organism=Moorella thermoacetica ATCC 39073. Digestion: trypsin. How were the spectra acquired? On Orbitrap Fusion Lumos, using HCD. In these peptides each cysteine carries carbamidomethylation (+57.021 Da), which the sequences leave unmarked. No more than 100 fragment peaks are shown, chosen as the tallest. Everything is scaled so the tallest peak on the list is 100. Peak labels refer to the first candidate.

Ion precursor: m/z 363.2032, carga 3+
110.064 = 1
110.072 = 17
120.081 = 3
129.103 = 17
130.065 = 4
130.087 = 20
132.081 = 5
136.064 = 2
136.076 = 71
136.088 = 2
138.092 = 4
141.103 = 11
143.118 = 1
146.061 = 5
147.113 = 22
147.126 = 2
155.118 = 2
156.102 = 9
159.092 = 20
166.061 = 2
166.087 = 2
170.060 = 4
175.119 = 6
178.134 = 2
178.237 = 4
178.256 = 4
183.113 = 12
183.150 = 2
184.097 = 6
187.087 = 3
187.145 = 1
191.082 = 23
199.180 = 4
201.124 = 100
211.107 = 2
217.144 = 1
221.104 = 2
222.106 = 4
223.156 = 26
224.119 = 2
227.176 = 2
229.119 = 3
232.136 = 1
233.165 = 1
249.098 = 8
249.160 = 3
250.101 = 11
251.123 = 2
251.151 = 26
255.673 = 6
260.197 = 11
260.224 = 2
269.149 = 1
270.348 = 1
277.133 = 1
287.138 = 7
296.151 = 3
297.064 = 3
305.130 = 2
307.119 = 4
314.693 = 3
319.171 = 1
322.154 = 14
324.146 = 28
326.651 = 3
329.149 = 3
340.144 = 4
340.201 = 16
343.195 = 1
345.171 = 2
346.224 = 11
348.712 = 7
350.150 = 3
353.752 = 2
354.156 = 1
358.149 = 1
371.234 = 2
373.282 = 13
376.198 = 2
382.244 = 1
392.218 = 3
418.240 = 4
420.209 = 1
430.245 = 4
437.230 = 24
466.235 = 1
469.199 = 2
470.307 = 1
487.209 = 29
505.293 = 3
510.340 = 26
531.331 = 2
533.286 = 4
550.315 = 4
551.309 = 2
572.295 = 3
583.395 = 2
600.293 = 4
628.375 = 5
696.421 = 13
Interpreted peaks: y1 at 147.113, y2 at 260.197, y3 at 373.282, y3++ at 187.145, y4 at 510.340, y4++ at 255.673, y5 at 696.421, y5++ at 348.712, y6++ at 430.245, b2 at 229.119, y1-H2O at 129.103, y1-NH3 at 130.087, y5-NH3++ at 340.201, b2-H2O at 211.107, a2 at 201.124, II-CO internal at 199.180, HI-CO internal at 223.156, II internal at 227.176, HI internal at 251.151, WH-CO internal at 296.151, YW-CO internal at 322.154, WH internal at 324.146, YW internal at 350.150, WHI internal at 437.230, YWH internal at 487.209, WHII internal at 550.315, LYWH internal at 600.293, imm H at 110.072, imm Y at 136.076, imm W at 159.092
Best match: DLYWHIIK (99%)
Formula: C54H78N12O12 | Precursor error: +1.4 ppm | Bond coverage: 6 of 7 | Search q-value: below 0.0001 | Measured neutral mass: 1086.588 Da | Order not fixed by the main ion series: D1-L2